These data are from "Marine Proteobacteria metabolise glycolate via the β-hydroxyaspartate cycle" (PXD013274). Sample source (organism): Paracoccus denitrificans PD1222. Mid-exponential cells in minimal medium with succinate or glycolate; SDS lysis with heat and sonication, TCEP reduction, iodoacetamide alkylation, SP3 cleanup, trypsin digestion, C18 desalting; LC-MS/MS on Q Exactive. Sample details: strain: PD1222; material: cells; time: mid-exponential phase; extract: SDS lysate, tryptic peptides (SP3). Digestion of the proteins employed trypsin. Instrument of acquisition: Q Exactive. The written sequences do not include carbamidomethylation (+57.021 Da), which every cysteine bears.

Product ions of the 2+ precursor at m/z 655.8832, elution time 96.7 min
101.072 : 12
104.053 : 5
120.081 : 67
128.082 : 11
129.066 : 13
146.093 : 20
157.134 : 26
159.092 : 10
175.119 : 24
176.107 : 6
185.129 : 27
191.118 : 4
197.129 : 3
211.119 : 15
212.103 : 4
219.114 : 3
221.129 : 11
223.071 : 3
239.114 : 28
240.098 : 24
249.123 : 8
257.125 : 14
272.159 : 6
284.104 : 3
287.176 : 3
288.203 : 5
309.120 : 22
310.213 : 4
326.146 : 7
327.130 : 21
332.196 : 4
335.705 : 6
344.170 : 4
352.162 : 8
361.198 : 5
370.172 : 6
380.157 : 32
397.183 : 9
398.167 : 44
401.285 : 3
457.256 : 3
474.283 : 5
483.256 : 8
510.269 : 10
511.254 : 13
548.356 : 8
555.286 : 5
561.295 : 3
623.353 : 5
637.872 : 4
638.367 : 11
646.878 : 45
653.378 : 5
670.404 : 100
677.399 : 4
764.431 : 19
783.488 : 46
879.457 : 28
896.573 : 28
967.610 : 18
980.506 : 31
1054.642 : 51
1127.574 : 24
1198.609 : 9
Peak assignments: 175.12 is y1 +R | 361.20 is y2 +W | 474.28 is y3 +L | 670.40 is y5 +PV | 335.71 is y5++ | 783.49 is y6 +I | 896.57 is y7 +I | 967.61 is y8 +A | 1054.64 is y9 +S | 257.13 is b2 +QQ | 344.17 is y2-NH3 | 457.26 is y3-NH3 | 653.38 is y5-NH3 | 239.11 is b2-H2O | 240.10 is b2-NH3 | 326.15 is b3-H2O | 327.13 is b3-NH3 | 397.18 is b4-H2O | 398.17 is b4-NH3 | 510.27 is b5-H2O | 511.25 is b5-NH3 | 623.35 is b6-H2O | 101.07 is a1 | 646.88 is parent-H2O++ | 157.13 is int(AI-CO) | 185.13 is int(AI) | 197.13 is int(PV) | 272.16 is int(SAI) | 310.21 is int(IPV) | 159.09 is W immonium
First choice: QQSAIIPVLWR
Confidence: confident, 99%
Mods: none; Theoretical neutral mass: 1309.7507 Da; Precursor mass error: +0.9 ppm; Explained intensity: 60%; Backbone bonds with an ion: 8 of 10; Precursor neutral mass: 1309.752 Da